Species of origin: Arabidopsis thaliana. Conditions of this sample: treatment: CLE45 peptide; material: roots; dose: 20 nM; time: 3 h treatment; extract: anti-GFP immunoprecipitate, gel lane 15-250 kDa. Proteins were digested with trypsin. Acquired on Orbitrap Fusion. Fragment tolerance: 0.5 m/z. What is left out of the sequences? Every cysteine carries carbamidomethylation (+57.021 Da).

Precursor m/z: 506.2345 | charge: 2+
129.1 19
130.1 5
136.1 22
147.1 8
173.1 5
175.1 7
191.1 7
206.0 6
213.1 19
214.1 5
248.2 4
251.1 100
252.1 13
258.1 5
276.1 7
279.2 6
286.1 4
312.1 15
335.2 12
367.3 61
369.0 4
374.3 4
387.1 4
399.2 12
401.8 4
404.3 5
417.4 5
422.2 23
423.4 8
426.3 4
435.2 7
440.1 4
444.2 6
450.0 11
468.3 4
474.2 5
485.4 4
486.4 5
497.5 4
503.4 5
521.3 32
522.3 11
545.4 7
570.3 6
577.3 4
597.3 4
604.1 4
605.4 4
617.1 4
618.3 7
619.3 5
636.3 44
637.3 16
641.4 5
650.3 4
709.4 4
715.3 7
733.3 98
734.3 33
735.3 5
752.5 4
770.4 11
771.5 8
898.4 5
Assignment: DYPDVSSTK (99%)
Mods: none; Bond coverage: 7 of 8; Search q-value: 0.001; Precursor neutral mass: 1010.454 Da; Residues whose order the peaks leave open: D1-Y2
Fragment annotation:
251.1	a2
733.3	y7
367.3	y7++
636.3	y6
734.3	y7 isotope
521.3	y5
422.2	y4
136.1	immonium Y
129.1	y1-H2O
637.3	y6 isotope
335.2	y3
522.3	y5 isotope
423.4	y4 isotope
147.1	y1
715.3	y7-H2O
618.3	y6-H2O
279.2	b2
503.4	y5-H2O
248.2	y2